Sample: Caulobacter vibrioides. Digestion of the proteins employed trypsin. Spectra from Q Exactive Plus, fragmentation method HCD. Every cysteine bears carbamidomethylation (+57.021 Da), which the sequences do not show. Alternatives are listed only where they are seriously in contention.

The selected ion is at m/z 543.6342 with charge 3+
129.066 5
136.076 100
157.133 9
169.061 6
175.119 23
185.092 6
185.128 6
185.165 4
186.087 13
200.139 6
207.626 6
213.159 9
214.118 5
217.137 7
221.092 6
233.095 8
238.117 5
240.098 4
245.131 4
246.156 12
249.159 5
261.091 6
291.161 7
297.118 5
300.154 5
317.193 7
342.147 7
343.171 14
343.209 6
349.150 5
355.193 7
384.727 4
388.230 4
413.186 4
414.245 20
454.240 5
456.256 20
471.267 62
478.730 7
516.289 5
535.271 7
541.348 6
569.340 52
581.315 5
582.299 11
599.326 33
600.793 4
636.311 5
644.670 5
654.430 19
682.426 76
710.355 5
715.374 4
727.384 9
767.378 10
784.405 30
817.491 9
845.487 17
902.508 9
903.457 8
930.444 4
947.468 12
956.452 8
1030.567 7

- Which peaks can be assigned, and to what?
  - y1, 175.119
- y2, 246.156
- y3, 317.193
- y4, 414.245
- y4++, 207.626
- y5, 471.267
- y6, 599.326
- y7, 727.384
- y8, 784.405
- y9, 947.468
- b3, 343.171
- b4, 456.256
- b5, 569.340
- b6, 682.426
- b7, 845.487
- b8, 902.508
- b9, 1030.567
- y5-NH3, 454.240
- y6-NH3, 582.299
- y7-NH3, 710.355
- y8-NH3, 767.378
- y9-NH3, 930.444
- a5, 541.348
- a6, 654.430
- a7, 817.491
- internal GQ, 186.087
- internal YG, 221.092
- internal ADI, 300.154
- internal YGQ, 349.150
- immonium Y, 136.076

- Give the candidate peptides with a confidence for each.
  RADILLYGQQGPAAR, 0.99

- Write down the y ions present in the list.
  y1, y2, y3, y4, y5, y6, y7, y8 and y9.